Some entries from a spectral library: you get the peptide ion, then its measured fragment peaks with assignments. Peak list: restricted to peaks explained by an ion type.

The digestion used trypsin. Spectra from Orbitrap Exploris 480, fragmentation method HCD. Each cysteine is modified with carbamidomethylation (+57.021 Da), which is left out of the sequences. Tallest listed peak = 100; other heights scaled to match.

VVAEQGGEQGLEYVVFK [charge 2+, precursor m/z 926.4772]
120.08=5%(imm(F)) 129.10=12%(y1-H2O) 130.09=7%(y1-NH3) 136.08=30%(imm(Y)) 147.11=16%(y1)
171.11=5%(VA internal) 171.15=42%(a2) 173.09=9%(AE-CO internal) 186.09=6%(QG internal) 199.14=51%(b2)
201.09=22%(AE internal) 240.10=6%(EQ-H2O internal) 244.09=12%(GGE internal) 258.11=6%(EQ internal) 270.18=35%(b3)
294.18=36%(y2) 300.15=10%(VAE internal) 329.15=14%(AEQ internal) 371.23=9%(a4) 393.25=26%(y3)
399.22=17%(b4) 428.21=11%(VAEQ internal) 492.32=15%(y4) 655.38=16%(y5) 718.37=15%(y13-H2O++)
727.37=10%(y13++) 784.42=16%(y6) 897.51=6%(y7) 954.53=34%(y8) 1065.56=8%(y9-NH3)
1082.59=18%(y9) 1197.57=5%(b12) 1268.65=24%(y11) 1308.63=6%(y12-NH3) 1325.66=100%(y12)
1436.70=19%(y13-NH3) 1453.73=27%(y13) 1582.77=9%(y14) 1653.81=16%(y15)
Confidence: 0.99

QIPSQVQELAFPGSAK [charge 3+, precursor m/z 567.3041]
120.08=47%(imm(F)) 129.10=12%(y1-H2O) 147.11=4%(y1) 214.15=35%(a2) 218.15=5%(y2)
224.14=10%(b2-H2O) 228.13=8%(QV internal) 230.13=7%(y5++) 242.11=7%(PGS internal) 242.15=15%(b2)
258.11=12%(QE internal) 295.14=21%(PSQ-H2O internal) 305.18=5%(y3) 313.15=37%(PSQ internal) 339.16=3%(VQE-H2O internal)
357.18=4%(VQE internal) 362.20=5%(y4) 412.22=13%(PSQV internal) 441.25=9%(y5-H2O) 459.26=100%(y5)
536.28=13%(b5-H2O) 540.28=10%(PSQVQ internal) 554.29=17%(b5) 588.31=4%(y6-H2O) 606.32=31%(y6)
635.35=5%(b6-H2O) 636.34=6%(b6-NH3) 653.36=8%(b6) 669.32=14%(PSQVQE internal) 677.36=40%(y7)
763.41=5%(b7-H2O) 790.44=11%(y8) 892.45=4%(b8-H2O) 910.46=7%(b8) 919.48=20%(y9)
1030.52=4%(y10-NH3)
Confidence: 0.99

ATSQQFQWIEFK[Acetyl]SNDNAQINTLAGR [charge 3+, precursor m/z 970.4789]
120.08=33%(imm(F)) 126.09=94%(imm(K(ac)-NH3)) 159.09=16%(imm(W)) 173.09=13%(b2) 175.12=20%(y1)
216.10=18%(SQ internal) 232.14=59%(y2) 242.11=8%(b3-H2O) 243.13=7%(IE internal) 257.12=7%(QQ internal)
272.18=9%(WI-CO internal) 276.13=18%(QF internal) 300.17=7%(WI internal) 303.18=71%(y3) 318.18=17%(FK[Acetyl] internal)
344.16=13%(SQQ internal) 370.17=7%(b4-H2O) 388.18=7%(b4) 404.19=8%(QQF internal) 405.21=12%(FK[Acetyl]S internal)
416.26=28%(y4) 429.21=22%(WIE internal) 447.22=13%(EFK[Acetyl] internal) 462.21=7%(FQW internal) 498.23=9%(b5-H2O)
516.24=25%(b5) 517.31=31%(y5) 614.32=9%(y6-NH3) 631.35=100%(y6) 645.30=8%(b6-H2O)
663.31=20%(b6) 744.44=76%(y7) 773.36=10%(b7-H2O) 774.34=10%(b7-NH3) 791.37=23%(b7)
855.47=11%(y8-NH3) 872.49=75%(y8) 943.53=46%(y9) 959.43=9%(b8-H2O) 960.42=14%(b8-NH3)
977.45=33%(b8) 1057.57=39%(y10) 1073.51=10%(b9-NH3) 1090.53=22%(b9) 1155.57=7%(y11-NH3)
1172.60=31%(y11) 1219.57=15%(b10) 1286.64=36%(y12) 1355.67=7%(y13-H2O) 1356.65=23%(y13-NH3)
1366.64=10%(b11) 1373.67=86%(y13) 1543.78=19%(y14) 1690.85=9%(y15) 1819.89=6%(y16)
Confidence: 0.90